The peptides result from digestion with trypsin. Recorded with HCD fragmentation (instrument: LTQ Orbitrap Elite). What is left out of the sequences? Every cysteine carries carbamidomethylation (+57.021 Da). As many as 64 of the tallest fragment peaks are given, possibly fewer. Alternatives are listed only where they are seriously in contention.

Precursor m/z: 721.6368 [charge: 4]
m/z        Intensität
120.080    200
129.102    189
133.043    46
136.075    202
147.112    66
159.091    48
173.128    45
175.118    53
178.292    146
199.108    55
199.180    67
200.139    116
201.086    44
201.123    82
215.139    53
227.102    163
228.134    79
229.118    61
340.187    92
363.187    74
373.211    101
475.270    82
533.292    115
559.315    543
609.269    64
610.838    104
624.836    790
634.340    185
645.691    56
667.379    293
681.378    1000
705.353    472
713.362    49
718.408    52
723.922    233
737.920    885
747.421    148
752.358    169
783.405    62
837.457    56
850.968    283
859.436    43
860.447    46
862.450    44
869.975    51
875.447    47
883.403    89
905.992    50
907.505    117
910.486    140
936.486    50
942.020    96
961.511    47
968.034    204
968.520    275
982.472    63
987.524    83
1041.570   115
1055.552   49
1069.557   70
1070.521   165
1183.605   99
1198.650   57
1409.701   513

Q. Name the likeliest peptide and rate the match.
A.
  RRGPGGTLPGPAMLIPELCYLTGLTDK - very high, 99%

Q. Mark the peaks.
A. [(129.102, "y(1)-H2O+"), (133.043, "imm. C(cam)"), (136.075, "imm. Y"), (147.112, "y(1)+"), (199.108, "internal-PE-CO"), (215.139, "internal-TL"), (227.102, "internal-PE"), (340.187, "internal-IPE"), (363.187, "y(3)+"), (373.211, "b(12)+++"), (475.270, "b(10)++"), (533.292, "y(5)+"), (559.315, "b(12)++"), (624.836, "b(13)++"), (634.340, "y(6)+"), (681.378, "b(14)++"), (705.353, "y(12)++"), (737.920, "b(15)++"), (747.421, "y(7)+"), (850.968, "b(17)++"), (875.447, "y(15)-NH3++"), (907.505, "b(18)++"), (910.486, "y(8)+"), (987.524, "b(19)++"), (1070.521, "y(9)+"), (1183.605, "y(10)+"), (1409.701, "y(12)+")]

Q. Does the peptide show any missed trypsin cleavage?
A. Cleavage was missed after R1 and R2, for a total of 2.

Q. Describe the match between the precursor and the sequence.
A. Error +1.2 ppm vs. calculated m/z 721.6359.

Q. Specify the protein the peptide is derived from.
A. Piwi-like protein 1 (Piwil1, Q9JMB7), residues 370 to 396.

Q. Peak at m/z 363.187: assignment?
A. m/z 363.187 is labelled y(3)+, which refers to the last 3 residues (TDK), charge 1+.